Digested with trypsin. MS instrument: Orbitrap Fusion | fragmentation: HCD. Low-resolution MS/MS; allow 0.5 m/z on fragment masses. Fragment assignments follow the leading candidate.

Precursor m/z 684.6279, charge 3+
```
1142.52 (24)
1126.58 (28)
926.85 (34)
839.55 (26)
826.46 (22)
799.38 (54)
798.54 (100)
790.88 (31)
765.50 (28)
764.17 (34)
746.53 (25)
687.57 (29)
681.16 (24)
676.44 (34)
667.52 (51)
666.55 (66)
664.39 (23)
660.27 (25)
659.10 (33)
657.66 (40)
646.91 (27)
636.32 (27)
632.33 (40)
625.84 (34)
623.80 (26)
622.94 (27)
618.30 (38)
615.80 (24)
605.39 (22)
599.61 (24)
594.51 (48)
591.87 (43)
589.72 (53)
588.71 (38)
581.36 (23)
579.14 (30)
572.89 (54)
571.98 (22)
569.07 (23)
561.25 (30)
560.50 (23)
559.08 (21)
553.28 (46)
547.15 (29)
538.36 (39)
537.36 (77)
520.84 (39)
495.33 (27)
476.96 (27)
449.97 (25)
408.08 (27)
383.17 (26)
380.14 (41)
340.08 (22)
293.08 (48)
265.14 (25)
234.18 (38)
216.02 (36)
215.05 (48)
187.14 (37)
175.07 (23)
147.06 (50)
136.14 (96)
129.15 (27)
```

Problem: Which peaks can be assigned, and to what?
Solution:
| m/z | ion |
|---|---|
| 147.06 | y1 +K |
| 234.18 | y2 +S |
| 537.36 | y5 +SSE |
| 798.54 | y7 +NF |
| 1142.52 | y10 +DTQ |
| 571.98 | y10++ |
| 215.05 | b2 +VD |
| 1126.58 | b10 |
| 129.15 | y1-H2O |
| 187.14 | a2 |
| 136.14 | immonium Y |
| 799.38 | y7 iso1 |

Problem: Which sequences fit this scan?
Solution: VDYESQSTDTQNFSSESK (confident, 99%)

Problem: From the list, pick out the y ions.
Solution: y1, y2, y5, y7 and y10.

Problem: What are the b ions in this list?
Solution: b2 and b10.

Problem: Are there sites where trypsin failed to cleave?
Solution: Count: 0.

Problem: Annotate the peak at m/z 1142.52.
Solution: The ion observed at m/z 1142.52 is y10. It represents the last 10 residues (DTQNFSSESK), charge 1+.